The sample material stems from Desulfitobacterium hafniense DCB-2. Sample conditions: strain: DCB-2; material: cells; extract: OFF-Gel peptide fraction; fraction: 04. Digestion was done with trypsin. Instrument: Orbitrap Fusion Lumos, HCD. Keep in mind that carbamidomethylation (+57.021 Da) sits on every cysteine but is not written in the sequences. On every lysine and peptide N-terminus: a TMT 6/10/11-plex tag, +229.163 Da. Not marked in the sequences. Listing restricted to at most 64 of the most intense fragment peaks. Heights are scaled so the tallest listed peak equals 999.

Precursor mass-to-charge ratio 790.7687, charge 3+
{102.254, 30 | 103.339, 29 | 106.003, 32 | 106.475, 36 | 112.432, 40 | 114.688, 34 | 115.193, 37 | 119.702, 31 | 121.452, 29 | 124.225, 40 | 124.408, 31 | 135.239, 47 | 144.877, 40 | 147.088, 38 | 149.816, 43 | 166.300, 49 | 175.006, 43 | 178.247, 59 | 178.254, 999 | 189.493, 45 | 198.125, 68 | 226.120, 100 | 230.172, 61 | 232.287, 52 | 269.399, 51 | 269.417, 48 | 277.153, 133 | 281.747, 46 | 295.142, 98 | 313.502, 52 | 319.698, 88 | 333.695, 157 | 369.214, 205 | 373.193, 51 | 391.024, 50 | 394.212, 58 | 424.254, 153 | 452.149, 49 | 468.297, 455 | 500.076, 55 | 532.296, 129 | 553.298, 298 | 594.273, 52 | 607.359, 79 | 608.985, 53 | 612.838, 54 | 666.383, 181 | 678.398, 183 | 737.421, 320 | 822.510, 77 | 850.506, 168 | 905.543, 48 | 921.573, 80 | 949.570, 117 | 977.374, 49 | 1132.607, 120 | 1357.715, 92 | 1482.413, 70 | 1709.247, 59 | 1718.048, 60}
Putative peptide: GHEIALVPQSVSYLDPLM(+15.99)R, probability 0.90
Modifications: oxidation on M18; Elemental formula: C103[13C]4H173N26[15N]O31S; Matched intensity: 44%; Cleavages seen: 7 of 18; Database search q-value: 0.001; Observed mass: 2369.284 Da
Labelled peaks:
230.17	whole tag
277.15	b(3)²⁺
333.70	b(4)²⁺
369.21	b(5)²⁺
424.25	b(2)
468.30	y(4)-CH4SO
532.30	y(4)
553.30	b(3)
666.38	b(4)
737.42	b(5)
822.51	a(6)
850.51	b(6)
949.57	b(7)
1132.61	y(10)-CH4SO
1357.72	y(12)-CH4SO